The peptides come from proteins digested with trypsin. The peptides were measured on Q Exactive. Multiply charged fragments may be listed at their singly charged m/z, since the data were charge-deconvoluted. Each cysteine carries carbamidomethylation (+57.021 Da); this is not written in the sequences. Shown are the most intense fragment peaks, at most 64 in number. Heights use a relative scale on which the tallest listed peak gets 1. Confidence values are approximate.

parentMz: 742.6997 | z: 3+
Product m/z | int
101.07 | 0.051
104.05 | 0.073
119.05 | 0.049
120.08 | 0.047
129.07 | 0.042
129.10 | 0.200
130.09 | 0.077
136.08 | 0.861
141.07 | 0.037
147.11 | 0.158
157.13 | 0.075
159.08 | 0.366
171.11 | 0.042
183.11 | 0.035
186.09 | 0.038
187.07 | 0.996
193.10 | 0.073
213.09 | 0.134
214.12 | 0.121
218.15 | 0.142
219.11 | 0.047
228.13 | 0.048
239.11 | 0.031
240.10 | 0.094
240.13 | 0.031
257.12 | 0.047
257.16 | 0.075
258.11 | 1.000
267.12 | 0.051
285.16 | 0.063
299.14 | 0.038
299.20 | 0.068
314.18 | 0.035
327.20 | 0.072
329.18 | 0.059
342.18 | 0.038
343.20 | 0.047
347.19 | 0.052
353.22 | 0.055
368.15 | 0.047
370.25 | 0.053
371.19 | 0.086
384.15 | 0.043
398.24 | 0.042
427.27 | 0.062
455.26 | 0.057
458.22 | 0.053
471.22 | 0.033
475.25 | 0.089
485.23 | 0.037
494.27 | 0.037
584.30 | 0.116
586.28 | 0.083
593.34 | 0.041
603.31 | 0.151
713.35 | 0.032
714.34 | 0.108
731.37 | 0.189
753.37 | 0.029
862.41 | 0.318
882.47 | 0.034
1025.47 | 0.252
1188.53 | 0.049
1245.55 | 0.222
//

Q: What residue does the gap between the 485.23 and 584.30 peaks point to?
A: Between the peaks lies a gap of 99.07, matching valine (V), for which the residue mass is 99.07.

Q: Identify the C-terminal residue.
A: Lysine, K.

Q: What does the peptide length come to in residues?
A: 22 amino acid residues.

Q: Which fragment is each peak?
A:
| m/z | ion |
|---|---|
| 147.11 | y1 |
| 218.15 | y2 |
| 347.19 | y3 |
| 475.25 | y4 |
| 603.31 | y5 |
| 731.37 | y6 |
| 862.41 | y7 |
| 1025.47 | y8 |
| 1188.53 | y9 |
| 1245.55 | y10 |
| 187.07 | b2 |
| 258.11 | b3 |
| 371.19 | b4 |
| 485.23 | b6 |
| 584.30 | b7 |
| 882.47 | b11 |
| 129.10 | y1-H2O |
| 130.09 | y1-NH3 |
| 329.18 | y3-H2O |
| 458.22 | y4-NH3 |
| 586.28 | y5-NH3 |
| 713.35 | y6-H2O |
| 714.34 | y6-NH3 |
| 240.10 | b3-H2O |
| 159.08 | a2 |
| 343.20 | a4 |
| 129.07 | int. GA |
| 171.11 | int. IG |
| 186.09 | int. GAG |
| 214.12 | int. GGV |
| 228.13 | int. IGG |
| 257.12 | int. QQ |
| 285.16 | int. GAGV |
| 327.20 | int. IGGV |
| 384.15 | int. GYY |
| 101.07 | Imm-Q |
| 104.05 | Imm-M |
| 136.08 | Imm-Y |

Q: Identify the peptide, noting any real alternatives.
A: DAAIGGVLGAGVGYYMQQQEAK - very strong, 99%

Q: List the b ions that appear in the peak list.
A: b2, b3, b4, b6, b7 and b11.

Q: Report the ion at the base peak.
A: It is b3 at m/z 258.11: the first 3 residues (DAA), charge 1+.